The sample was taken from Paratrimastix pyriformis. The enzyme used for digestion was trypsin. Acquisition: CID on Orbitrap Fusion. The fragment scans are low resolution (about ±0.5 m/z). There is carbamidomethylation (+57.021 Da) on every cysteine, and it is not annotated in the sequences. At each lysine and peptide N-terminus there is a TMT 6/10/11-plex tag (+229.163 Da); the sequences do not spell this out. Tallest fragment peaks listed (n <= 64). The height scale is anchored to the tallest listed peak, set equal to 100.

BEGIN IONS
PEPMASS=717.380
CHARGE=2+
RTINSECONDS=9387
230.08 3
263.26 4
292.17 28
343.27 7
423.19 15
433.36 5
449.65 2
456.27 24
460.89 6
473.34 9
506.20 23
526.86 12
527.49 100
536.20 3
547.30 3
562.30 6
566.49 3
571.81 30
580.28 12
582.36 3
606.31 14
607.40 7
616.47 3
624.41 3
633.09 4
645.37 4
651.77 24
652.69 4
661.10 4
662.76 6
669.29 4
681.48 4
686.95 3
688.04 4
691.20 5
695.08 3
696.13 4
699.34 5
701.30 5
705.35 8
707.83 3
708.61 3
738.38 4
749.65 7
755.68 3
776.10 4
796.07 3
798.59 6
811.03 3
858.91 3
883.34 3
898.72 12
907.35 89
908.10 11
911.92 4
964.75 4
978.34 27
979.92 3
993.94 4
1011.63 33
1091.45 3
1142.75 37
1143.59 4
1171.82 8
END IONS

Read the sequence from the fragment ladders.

Precursor m/z = 717.380, charge = 2+, neutral mass = 1432.745 Da.

y ions in order from the C-terminus, measured from water plus a proton (19.018):
y2 292.17: +273.15 = a gap that may be C(+57.02) + L/I, or S + W (this step gives no order)
y3 423.19: +131.02 = M
y4 536.20: +113.01 = L/I
y 907.35: +371.15 = unidentified residues
y 978.34: +70.99 = A
y 1091.45: +113.11 = L/I
Spacing between the final y ion and MH+: 342.30 = L/I with the terminal +229.16

b series, reading in from the N-terminus, initial value a proton (1.007):
b1 343.27: +342.26 = L/I with the terminal +229.16
b2 456.27: +113.00 = L/I
b3 527.49: +71.22 = A
b4 624.41: +96.92 = P
b5 681.48: +57.07 = G
b6 738.38: +56.90 = G
b7 898.72: +160.34 = C(+57.02)
b8 1011.63: +112.91 = L/I
b9 1142.75: +131.12 = M
From the final b ion to the whole peptide (MH+ minus water): 272.99 = a gap that may be C(+57.02) + L/I, or S + W (this step gives no order)

So far the sequence reads LLAPGGCLM(273.15 Da), with masses in place of the unread parts. L is written for L/I.

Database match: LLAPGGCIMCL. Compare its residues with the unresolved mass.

Gap 273.15 -> C(cam)L (273.115)
Calculated mass 1432.744 Da; observed 1432.745 Da.

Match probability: 0.99
Explained peaks: y(2) at 292.17; b(1) at 343.27; y(3) at 423.19; b(2) at 456.27; b(3) at 527.49; y(4) at 536.20; b(4)-H2O at 606.31; b(4)-H2O M+1 at 607.40; b(4) at 624.41; b(5) at 681.48; b(6) at 738.38; b(7) at 898.72; y(8) at 907.35; y(9) at 978.34; b(8) at 1011.63; y(10) at 1091.45; b(9) at 1142.75; b(9) M+1 at 1143.59